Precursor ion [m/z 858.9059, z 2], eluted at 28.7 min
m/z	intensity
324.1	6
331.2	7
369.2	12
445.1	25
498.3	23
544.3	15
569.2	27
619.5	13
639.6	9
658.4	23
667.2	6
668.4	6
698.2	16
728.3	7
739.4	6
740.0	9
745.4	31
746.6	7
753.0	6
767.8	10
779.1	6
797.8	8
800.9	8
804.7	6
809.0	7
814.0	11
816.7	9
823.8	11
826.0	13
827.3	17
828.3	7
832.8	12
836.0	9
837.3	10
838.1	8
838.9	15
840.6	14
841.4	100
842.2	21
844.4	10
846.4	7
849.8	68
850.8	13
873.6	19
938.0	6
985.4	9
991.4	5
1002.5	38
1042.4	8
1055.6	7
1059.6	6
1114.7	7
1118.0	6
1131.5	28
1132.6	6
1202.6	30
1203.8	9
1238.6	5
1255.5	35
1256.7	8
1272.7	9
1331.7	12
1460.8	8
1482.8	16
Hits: {"QAE[+57.0215]EAEEQSNVNLAK": "35%", "[+57.0215]-QAEEAEEQSNVNLAK": "15%"}
Precursor neutral mass: 1715.797 Da
Identified fragments for the first candidate: 331.2 is y3 | 369.2 is b3-NH3 | 445.1 is y4 | 498.3 is b4-NH3 | 544.3 is y5 | 569.2 is b5-NH3 | 658.4 is y6 | 698.2 is b6-NH3 | 728.3 is y7-NH3 | 745.4 is y7 | 827.3 is b7-NH3 | 828.3 is b7-NH3 13C | 844.4 is b7 | 849.8 is precursor-H2O++ | 873.6 is y8 | 985.4 is y9-NH3 | 1002.5 is y9 | 1042.4 is b9-NH3 | 1059.6 is b9 | 1131.5 is y10 | 1132.6 is y10 13C | 1202.6 is y11 | 1203.8 is y11 13C | 1255.5 is b11-NH3 | 1256.7 is b11-NH3 13C | 1331.7 is y12

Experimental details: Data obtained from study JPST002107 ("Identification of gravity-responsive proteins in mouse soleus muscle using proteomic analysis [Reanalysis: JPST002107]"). The sample was taken from Mus musculus. Sample details: strain: C57BL/6J; material: soleus muscle; treatment: hindlimb unloading. Enzymatic digestion was performed using trypsin. Instrument | LTQ Orbitrap Elite. Low-resolution MS/MS; allow 0.5 m/z on fragment masses.